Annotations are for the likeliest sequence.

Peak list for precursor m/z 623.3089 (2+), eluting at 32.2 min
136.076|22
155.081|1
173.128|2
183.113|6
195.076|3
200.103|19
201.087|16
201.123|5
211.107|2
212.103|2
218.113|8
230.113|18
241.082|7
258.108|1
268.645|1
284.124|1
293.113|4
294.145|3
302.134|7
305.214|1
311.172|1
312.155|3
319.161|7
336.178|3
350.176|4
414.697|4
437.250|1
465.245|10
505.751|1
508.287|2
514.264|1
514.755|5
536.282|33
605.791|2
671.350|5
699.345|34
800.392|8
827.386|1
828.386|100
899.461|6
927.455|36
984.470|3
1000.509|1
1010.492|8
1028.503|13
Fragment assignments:
218.113: y2 +QA
319.161: y3 +T
465.245: b1 +(tmtpro)-C(cam)
536.282: b2 +A
699.345: b3 +Y
828.386: b4 +E
927.455: b5 +V
1028.503: b6 +T
200.103: y2-H2O
201.087: y2-NH3
302.134: y3-NH3
1010.492: b6-H2O
437.250: a1
508.287: a2
671.350: a3
800.392: a4
899.461: a5
1000.509: a6
173.128: internal VT-CO
183.113: internal VT-H2O
201.123: internal VT
212.103: internal TQ-H2O
230.113: internal TQ
293.113: internal YE
136.076: imm Y
305.214: cleaved tag
Possible peptides:
- (tmtpro)-C(cam)AYEVTQA | high, 99%
Modified residues: a TMTpro tag on the N-terminus and carbamidomethylation on C1
Precursor error: +0.1 ppm
Bonds covered: 6 of 7
Protein: Syntaxin-binding protein 1 (Stxbp1, O08599)
Species: Mus musculus
Neutral mass: 1244.603 Da
Termini: one end was not made by the enzyme
Residues the ladder does not order: Q7-A8

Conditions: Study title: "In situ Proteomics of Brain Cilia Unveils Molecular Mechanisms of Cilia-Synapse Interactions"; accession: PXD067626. Sample origin: Mus musculus. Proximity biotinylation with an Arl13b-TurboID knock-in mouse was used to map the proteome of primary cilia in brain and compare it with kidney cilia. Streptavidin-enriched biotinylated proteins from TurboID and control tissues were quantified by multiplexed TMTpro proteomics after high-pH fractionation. Sample conditions: extract: streptavidin-enriched biotinylated proteins; fraction: fraction 2. The enzyme used for digestion was trypsin. The fragmentation method was HCD.